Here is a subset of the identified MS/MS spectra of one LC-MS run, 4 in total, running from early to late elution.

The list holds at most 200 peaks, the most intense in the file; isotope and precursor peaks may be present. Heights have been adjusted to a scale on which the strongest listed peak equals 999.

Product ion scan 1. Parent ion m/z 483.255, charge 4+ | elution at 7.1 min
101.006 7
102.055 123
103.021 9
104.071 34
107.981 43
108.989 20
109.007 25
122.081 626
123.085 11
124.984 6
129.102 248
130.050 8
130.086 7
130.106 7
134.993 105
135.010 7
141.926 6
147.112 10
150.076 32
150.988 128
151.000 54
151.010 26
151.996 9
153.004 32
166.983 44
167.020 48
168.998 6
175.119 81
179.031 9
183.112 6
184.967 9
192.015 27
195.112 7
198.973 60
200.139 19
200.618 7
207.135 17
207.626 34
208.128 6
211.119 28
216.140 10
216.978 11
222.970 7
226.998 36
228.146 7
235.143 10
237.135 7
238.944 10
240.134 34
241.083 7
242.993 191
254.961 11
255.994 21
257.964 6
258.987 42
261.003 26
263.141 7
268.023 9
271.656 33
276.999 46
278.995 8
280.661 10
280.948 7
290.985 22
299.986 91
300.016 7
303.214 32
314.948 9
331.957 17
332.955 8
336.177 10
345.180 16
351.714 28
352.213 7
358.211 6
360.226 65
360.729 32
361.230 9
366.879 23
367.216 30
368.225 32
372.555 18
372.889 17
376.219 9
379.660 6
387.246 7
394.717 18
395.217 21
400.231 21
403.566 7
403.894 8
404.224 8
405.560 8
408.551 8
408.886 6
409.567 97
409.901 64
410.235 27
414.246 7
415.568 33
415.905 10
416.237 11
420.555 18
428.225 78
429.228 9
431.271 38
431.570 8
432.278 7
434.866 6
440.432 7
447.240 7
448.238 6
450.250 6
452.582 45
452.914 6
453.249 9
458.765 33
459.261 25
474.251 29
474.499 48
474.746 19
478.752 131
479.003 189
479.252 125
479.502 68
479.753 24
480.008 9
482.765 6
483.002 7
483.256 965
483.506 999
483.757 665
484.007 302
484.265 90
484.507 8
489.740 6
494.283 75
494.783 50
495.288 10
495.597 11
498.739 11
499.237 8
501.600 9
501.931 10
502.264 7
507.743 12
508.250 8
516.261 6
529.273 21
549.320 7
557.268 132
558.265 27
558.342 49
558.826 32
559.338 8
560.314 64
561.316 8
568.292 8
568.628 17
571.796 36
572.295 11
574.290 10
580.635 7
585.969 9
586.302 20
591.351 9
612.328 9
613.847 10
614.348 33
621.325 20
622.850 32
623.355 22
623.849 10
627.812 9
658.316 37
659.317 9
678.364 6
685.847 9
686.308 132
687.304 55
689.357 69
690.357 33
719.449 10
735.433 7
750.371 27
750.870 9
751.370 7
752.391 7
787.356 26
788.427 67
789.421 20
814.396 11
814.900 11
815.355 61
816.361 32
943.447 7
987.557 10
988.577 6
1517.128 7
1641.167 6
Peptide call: ARAEEEEKAKVEEQKR
Estimated probability: 99%
Next best: n/a
Chemical formula: C79H136N26O30
Protein's organism: Homo sapiens
Peaks accounted for: 175.119 is y1 +R, 303.214 is y2 +K, 431.271 is y3 +Q, 216.140 is y3++, 560.314 is y4 +E, 280.661 is y4++, 689.357 is y5 +E, 345.180 is y5++, 788.427 is y6 +V, 394.717 is y6++, 458.765 is y7++ +K, 987.557 is y8 +A, 494.283 is y8++, 372.555 is y9+++ +K, 622.850 is y10++ +E, 415.568 is y10+++, 501.600 is y12+++ +EE, 568.292 is y14+++ +AE, 228.146 is b2 +AR, 428.225 is b4 +AE, 557.268 is b5 +E, 686.308 is b6 +E, 815.355 is b7 +E, 943.447 is b8 +K, 507.743 is b9++ +A, 571.796 is b10++ +K, 621.325 is b11++ +V, 685.847 is b12++ +E, 750.371 is b13++ +E, 814.396 is b14++ +Q, 585.969 is b15+++ +K, 414.246 is y3-NH3, 207.626 is y3-NH3++, 271.656 is y4-H2O++, 336.177 is y5-H2O++, 450.250 is y7-NH3++, 549.320 is y9-H2O++, 613.847 is y10-H2O++, 678.364 is y11-H2O++, 211.119 is b2-NH3, 498.739 is b9-H2O++, 612.328 is b11-H2O++, 400.231 is a4, 529.273 is a5, 658.316 is a6, 787.356 is a7, 478.752 is precursor-H2O++++, 479.003 is precursor-NH3++++, 483.256 is precursor++++, 102.055 is E immonium, 208.128 is y3-NH3++ iso1, 372.889 is y9+++ iso1, 415.905 is y10+++ iso1, 416.237 is y10+++ iso2, 429.228 is b4 iso1, 432.278 is y3 iso1, 479.252 is precursor-NH3++++ iso1, 479.502 is precursor-NH3++++ iso2, 479.753 is precursor-NH3++++ iso3, 483.506 is precursor++++ iso1, 483.757 is precursor++++ iso2, 484.007 is precursor++++ iso3, 494.783 is y8++ iso1, 495.288 is y8++ iso2, 499.237 is b9-H2O++ iso1, 501.931 is y12+++ iso1, 502.264 is y12+++ iso2, 561.316 is y4 iso1, 572.295 is b10++ iso1, 586.302 is b15+++ iso1, 623.355 is y10++ iso1, 659.317 is a6 iso1, 690.357 is y5 iso1, 750.870 is b13++ iso1, 751.370 is b13++ iso2, 814.900 is b14++ iso1, 816.361 is b7 iso1

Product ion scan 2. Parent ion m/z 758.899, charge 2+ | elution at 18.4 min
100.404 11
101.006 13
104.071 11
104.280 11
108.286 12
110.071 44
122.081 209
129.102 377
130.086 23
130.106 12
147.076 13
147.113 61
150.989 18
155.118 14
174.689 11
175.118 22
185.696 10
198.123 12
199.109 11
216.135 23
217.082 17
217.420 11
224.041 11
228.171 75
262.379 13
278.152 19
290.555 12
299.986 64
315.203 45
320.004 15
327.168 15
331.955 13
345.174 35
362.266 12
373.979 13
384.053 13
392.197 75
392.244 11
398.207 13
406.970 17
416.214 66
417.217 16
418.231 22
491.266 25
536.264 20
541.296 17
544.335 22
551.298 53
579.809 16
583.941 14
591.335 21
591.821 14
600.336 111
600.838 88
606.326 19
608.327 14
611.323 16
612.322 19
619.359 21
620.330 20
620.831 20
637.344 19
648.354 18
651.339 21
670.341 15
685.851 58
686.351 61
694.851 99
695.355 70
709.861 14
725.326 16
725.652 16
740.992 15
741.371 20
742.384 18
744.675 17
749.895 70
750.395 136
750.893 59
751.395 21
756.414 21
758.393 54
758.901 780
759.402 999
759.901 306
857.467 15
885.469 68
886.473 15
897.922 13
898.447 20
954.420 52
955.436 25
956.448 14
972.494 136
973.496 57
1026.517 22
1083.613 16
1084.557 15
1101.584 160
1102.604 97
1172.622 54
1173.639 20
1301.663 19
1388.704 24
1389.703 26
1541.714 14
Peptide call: KSEAPFTHKVNMK
Estimated probability: 99%
Next best: n/a
Chemical formula: C67H109N19O19S
Protein's organism: Homo sapiens
Peaks accounted for: 147.113 is y1 +K, 278.152 is y2 +M, 392.197 is y3 +N, 491.266 is y4 +V, 619.359 is y5 +K, 756.414 is y6 +H, 857.467 is y7 +T, 1101.584 is y9 +PF, 551.298 is y9++, 1172.622 is y10 +A, 1301.663 is y11 +E, 651.339 is y11++, 1388.704 is y12 +S, 694.851 is y12++, 216.135 is b2 +KS, 345.174 is b3 +E, 416.214 is b4 +A, 898.447 is b8, 620.330 is b11++ +KVN, 685.851 is b12++ +M, 129.102 is y1-H2O, 130.086 is y1-NH3, 1084.557 is y9-NH3, 686.351 is y12-NH3++, 198.123 is b2-H2O, 199.109 is b2-NH3, 327.168 is b3-H2O, 398.207 is b4-H2O, 611.323 is b11-H2O++, 749.895 is precursor-H2O++, 750.395 is precursor-NH3++, 758.901 is precursor++, 417.217 is internal APFT, 110.071 is H immonium, 130.106 is y1-H2O iso1, 620.831 is b11++ iso1, 695.355 is y12++ iso1, 750.893 is precursor-NH3++ iso1, 751.395 is precursor-NH3++ iso2, 759.402 is precursor++ iso1, 759.901 is precursor++ iso2, 1389.703 is y12 iso1

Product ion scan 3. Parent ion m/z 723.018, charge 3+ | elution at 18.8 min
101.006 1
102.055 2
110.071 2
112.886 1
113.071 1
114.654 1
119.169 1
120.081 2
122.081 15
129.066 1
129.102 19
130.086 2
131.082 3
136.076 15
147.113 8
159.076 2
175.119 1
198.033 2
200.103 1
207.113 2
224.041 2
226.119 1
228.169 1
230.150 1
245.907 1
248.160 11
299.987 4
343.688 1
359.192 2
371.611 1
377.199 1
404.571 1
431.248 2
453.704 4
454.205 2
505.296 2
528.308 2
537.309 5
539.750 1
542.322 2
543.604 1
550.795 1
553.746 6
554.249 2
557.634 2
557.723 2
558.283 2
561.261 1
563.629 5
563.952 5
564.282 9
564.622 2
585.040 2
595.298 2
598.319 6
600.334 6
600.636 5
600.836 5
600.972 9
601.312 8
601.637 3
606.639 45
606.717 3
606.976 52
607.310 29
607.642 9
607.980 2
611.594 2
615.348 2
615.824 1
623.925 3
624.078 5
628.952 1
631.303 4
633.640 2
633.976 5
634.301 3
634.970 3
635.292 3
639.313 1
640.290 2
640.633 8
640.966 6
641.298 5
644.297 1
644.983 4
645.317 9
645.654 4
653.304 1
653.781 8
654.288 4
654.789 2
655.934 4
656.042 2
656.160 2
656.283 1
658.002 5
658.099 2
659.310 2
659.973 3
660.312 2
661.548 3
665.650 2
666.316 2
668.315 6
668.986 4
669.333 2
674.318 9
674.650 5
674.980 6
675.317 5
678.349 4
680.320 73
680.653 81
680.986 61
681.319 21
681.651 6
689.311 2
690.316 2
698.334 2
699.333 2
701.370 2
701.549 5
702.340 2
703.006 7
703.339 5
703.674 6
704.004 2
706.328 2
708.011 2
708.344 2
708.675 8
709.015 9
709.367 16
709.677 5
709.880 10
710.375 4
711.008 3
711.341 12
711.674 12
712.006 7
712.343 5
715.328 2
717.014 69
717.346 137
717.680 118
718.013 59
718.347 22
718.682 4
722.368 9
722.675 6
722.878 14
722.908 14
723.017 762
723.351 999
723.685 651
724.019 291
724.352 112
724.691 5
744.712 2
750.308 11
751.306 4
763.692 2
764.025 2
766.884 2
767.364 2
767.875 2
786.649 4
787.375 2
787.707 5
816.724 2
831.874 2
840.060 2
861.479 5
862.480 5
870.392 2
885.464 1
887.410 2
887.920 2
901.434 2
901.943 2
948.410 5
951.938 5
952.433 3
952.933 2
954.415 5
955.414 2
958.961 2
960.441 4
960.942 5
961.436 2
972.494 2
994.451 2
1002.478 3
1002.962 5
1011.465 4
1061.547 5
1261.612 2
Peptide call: YADERDRAEAEAREKETK
Estimated probability: 99%
Next best: n/a
Chemical formula: C88H143N29O35
Protein's organism: Homo sapiens
Peaks accounted for: 147.113 is y1 +K, 248.160 is y2 +T, 377.199 is y3 +E, 505.296 is y4 +K, 861.479 is y7 +ARE, 431.248 is y7++, 1061.547 is y9 +AE, 1261.612 is y11 +AE, 709.367 is y12++ +R, 766.884 is y13++ +D, 606.639 is y15+++ +ER, 644.983 is y16+++ +D, 1002.478 is y17++ +A, 750.308 is b6, 453.704 is b7++ +R, 553.746 is b9++ +AE, 653.781 is b11++ +AE, 689.311 is b12++ +A, 767.364 is b13++ +R, 831.874 is b14++ +E, 960.441 is b16++ +KE, 129.102 is y1-H2O, 130.086 is y1-NH3, 230.150 is y2-H2O, 359.192 is y3-H2O, 972.494 is y8-H2O, 887.410 is b15-NH3++, 951.938 is b16-NH3++, 207.113 is a2, 717.014 is precursor-H2O+++, 717.346 is precursor-NH3+++, 723.017 is precursor+++, 102.055 is E immonium, 136.076 is Y immonium, 454.205 is b7++ iso1, 554.249 is b9++ iso1, 606.976 is y15+++ iso1, 607.310 is y15+++ iso2, 607.642 is y15+++ iso3, 645.317 is y16+++ iso1, 645.654 is y16+++ iso2, 654.288 is b11++ iso1, 654.789 is b11++ iso2, 717.680 is precursor-NH3+++ iso1, 718.013 is precursor-NH3+++ iso2, 718.347 is precursor-NH3+++ iso3, 723.351 is precursor+++ iso1, 723.685 is precursor+++ iso2, 724.019 is precursor+++ iso3, 751.306 is b6 iso1, 862.480 is y7 iso1, 952.433 is b16-NH3++ iso1, 952.933 is b16-NH3++ iso2, 960.942 is b16++ iso1, 961.436 is b16++ iso2

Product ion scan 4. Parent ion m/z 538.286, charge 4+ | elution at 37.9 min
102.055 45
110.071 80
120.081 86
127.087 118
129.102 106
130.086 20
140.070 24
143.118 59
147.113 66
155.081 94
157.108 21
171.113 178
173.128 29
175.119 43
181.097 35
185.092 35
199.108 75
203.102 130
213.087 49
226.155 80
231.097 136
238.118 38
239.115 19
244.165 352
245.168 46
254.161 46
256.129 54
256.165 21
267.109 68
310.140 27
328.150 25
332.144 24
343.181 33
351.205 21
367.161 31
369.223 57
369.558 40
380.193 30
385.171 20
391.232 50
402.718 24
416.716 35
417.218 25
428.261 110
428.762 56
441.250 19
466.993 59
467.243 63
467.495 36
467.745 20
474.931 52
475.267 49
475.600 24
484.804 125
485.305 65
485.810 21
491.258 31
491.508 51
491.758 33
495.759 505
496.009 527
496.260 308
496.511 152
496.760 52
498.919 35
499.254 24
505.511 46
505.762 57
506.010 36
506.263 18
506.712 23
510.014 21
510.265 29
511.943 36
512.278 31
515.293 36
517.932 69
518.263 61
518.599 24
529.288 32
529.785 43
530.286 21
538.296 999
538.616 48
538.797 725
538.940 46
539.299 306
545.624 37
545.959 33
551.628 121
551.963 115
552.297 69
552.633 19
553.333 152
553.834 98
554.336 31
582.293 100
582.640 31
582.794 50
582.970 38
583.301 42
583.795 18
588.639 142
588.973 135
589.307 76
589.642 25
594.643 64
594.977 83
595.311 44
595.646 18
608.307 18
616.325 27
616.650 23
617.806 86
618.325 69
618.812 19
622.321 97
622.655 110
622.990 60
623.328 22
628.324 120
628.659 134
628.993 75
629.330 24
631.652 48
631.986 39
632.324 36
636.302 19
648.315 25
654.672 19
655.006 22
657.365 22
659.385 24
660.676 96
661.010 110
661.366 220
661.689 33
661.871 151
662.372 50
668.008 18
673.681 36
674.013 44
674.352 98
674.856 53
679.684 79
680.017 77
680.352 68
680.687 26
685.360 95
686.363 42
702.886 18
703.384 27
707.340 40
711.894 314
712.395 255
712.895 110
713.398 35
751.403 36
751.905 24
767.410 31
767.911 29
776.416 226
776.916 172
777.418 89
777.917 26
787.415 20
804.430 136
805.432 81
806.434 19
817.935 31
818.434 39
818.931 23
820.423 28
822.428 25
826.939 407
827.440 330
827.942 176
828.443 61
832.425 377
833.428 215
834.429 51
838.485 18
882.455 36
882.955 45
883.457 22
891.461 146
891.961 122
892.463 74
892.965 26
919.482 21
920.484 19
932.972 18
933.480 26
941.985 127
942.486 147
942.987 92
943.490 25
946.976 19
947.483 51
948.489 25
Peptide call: LGPTETETSEHIAIRGPVSR
Estimated probability: 99%
Next best: n/a
Chemical formula: C91H152N28O32
Protein's organism: Homo sapiens
Peaks accounted for: 175.119 is y1 +R, 515.293 is y5, 428.261 is y8++ +AIR, 484.804 is y9++ +I, 553.333 is y10++ +H, 369.223 is y10+++, 661.366 is y12++ +SE, 441.250 is y12+++, 711.894 is y13++ +T, 474.931 is y13+++, 776.416 is y14++ +E, 826.939 is y15++ +T, 551.628 is y15+++, 891.461 is y16++ +E, 594.643 is y16+++, 941.985 is y17++ +T, 628.324 is y17+++, 660.676 is y18+++ +P, 495.759 is y18++++, 679.684 is y19+++ +G, 510.014 is y19++++, 171.113 is b2 +LG, 648.315 is b12++, 157.108 is y1-H2O, 838.485 is y8-NH3, 702.886 is y13-H2O++, 703.384 is y13-NH3++, 767.410 is y14-H2O++, 817.935 is y15-H2O++, 882.455 is y16-H2O++, 882.955 is y16-NH3++, 932.972 is y17-H2O++, 351.205 is b4-H2O, 143.118 is a2, 238.118 is internal GPT-H2O, 256.129 is internal GPT, 310.140 is internal PTE-H2O, 328.150 is internal PTE, 332.144 is internal TET, 380.193 is internal EHI, 385.171 is internal GPTE, 102.055 is E immonium, 110.071 is H immonium, 369.558 is y10+++ iso1, 428.762 is y8++ iso1, 475.267 is y13+++ iso1, 475.600 is y13+++ iso2, 485.305 is y9++ iso1, 485.810 is y9++ iso2, 496.009 is y18++++ iso1, 496.260 is y18++++ iso2, 496.511 is y18++++ iso3, 510.265 is y19++++ iso1, 551.963 is y15+++ iso1, 552.297 is y15+++ iso2, 552.633 is y15+++ iso3, 553.834 is y10++ iso1, 554.336 is y10++ iso2, 594.977 is y16+++ iso1, 595.311 is y16+++ iso2, 595.646 is y16+++ iso3, 628.659 is y17+++ iso1, 628.993 is y17+++ iso2, 629.330 is y17+++ iso3, 661.010 is y18+++ iso1, 661.871 is y12++ iso1, 662.372 is y12++ iso2, 680.017 is y19+++ iso1, 680.352 is y19+++ iso2, 680.687 is y19+++ iso3, 712.395 is y13++ iso1, 712.895 is y13++ iso2, 713.398 is y13++ iso3, 767.911 is y14-H2O++ iso1, 776.916 is y14++ iso1, 777.418 is y14++ iso2, 777.917 is y14++ iso3, 818.434 is y15-H2O++ iso1, 818.931 is y15-H2O++ iso2, 827.440 is y15++ iso1, 827.942 is y15++ iso2, 828.443 is y15++ iso3, 883.457 is y16-NH3++ iso1, 891.961 is y16++ iso1, 892.463 is y16++ iso2, 892.965 is y16++ iso3, 933.480 is y17-H2O++ iso1, 942.486 is y17++ iso1, 942.987 is y17++ iso2, 943.490 is y17++ iso3

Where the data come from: Taxonomy: Homo sapiens. Sample conditions: run type: fraction series; material: ureter tissue; clinical group: healthy; extract: whole tissue protein extract, OFFGel isoelectric focusing prefractionation, tryptic digest; method: Q Exactive, 120 min reversed-phase gradient, DDA; fraction: OFFGel fraction 3. Digestion: trypsin. Fragmentation: HCD.